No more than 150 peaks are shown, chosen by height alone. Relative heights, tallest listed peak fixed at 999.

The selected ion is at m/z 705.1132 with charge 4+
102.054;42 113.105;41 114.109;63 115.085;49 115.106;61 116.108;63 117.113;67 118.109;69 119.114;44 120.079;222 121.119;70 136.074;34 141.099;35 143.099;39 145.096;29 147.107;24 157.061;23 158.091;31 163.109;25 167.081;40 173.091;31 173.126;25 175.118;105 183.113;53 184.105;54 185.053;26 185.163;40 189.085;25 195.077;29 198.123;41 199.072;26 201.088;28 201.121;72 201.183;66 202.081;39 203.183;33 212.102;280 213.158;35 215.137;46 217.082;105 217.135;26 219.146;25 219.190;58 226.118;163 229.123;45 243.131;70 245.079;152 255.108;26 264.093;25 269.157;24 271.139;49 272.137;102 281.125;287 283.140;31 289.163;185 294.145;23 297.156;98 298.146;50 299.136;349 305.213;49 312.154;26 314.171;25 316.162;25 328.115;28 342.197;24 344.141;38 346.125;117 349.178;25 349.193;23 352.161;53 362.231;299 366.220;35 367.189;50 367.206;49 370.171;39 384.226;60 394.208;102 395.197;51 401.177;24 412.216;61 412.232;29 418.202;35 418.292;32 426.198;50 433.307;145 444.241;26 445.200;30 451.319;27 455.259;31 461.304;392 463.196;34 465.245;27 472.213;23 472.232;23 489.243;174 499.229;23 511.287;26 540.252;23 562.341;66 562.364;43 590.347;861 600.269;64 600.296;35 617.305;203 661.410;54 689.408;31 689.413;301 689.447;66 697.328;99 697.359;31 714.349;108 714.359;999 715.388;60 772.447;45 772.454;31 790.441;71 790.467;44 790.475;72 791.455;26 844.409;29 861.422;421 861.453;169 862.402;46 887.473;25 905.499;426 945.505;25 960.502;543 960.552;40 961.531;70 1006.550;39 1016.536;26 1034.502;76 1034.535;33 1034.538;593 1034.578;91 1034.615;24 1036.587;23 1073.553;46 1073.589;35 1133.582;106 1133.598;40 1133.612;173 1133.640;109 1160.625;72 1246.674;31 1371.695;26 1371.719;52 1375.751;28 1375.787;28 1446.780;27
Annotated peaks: 175.118 y1 +R | 289.163 y2 +N | 418.202 y3 +E | 489.243 y4 +A | 617.305 y5 +Q | 714.349 y6 +P | 861.422 y7 +F | 960.502 y8 +V | 1073.589 y9 +I | 1160.625 y10 +S | 1371.719 y12 +PN | 362.231 b1 +[iTRAQ8plex]-G | 461.304 b2 +V | 590.347 b3 +E | 689.413 b4 +V | 790.467 b5 +T | 905.499 b6 +D | 1034.535 b7 +E | 1133.598 b8 +V | 1246.674 b9 +I | 1375.751 b10 +E | 1446.780 b11 +A | 158.091 y1-NH3 | 272.137 y2-NH3 | 401.177 y3-NH3 | 472.213 y4-NH3 | 600.269 y5-NH3 | 697.328 y6-NH3 | 844.409 y7-NH3 | 472.232 y8-NH3^2 | 772.454 b5-H2O | 887.473 b6-H2O | 1016.536 b7-H2O | 433.307 a2 | 562.341 a3 | 173.091 int EA-CO | 198.123 int PQ-CO | 199.072 int TD-H2O | 201.088 int EA | 212.102 int PN | 217.082 int TD | 226.118 int PQ | 245.079 int DE | 281.125 int PNS-H2O | 283.140 int APN | 297.156 int PQA | 299.136 int PNS | 314.171 int IEA | 328.115 int TDE-H2O | 346.125 int TDE | 370.171 int APNS | 426.198 int PQAE | 511.287 int PNSIV | 305.213 intact tag | 113.105 tag reporter | 114.109 tag reporter | 115.106 tag reporter | 116.108 tag reporter | 117.113 tag reporter | 118.109 tag reporter | 119.114 tag reporter | 121.119 tag reporter
Proposed sequence: [iTRAQ8plex]-GVEVTDEVIEAPNSIVFPQAENR 0.99
Mods: an iTRAQ 8-plex tag on the N-terminus
Precursor error: -9.3 ppm
Backbone bonds with an ion: 21 of 22
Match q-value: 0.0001
Source protein: ornithine carbamoyltransferase (Ahy_B06g086135, A0A444YWV9)
Residues whose order the peaks leave open: P12-N13

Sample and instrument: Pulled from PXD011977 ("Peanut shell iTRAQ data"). The sample analysed here came from Arachis hypogaea. Experimental condition: run type: fraction series; material: shell; extract: high-pH reversed-phase peptide fraction; itraq channels: mixed treatment conditions. Protease: trypsin. These spectra were measured on TripleTOF 5600.